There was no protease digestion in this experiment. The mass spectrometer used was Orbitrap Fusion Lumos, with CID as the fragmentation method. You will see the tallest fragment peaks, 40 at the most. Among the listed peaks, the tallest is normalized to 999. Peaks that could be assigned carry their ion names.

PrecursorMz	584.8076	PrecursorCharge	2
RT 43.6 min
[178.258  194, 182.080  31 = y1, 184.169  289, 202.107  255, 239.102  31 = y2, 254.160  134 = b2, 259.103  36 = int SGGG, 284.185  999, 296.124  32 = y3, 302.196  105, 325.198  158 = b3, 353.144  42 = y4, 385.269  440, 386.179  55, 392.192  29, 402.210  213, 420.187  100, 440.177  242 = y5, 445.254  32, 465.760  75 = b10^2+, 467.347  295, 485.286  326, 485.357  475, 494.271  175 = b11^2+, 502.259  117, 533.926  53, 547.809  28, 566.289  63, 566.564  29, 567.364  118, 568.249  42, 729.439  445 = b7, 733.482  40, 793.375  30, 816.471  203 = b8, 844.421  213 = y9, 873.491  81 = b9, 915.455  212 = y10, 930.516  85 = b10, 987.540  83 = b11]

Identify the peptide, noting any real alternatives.
RPAPPPISGGGY (0.99)

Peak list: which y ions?
y1, y2, y3, y4, y5, y9 and y10.

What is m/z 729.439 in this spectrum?
It is b7 at m/z 729.439: the first 7 residues (RPAPPPI), charge 1+.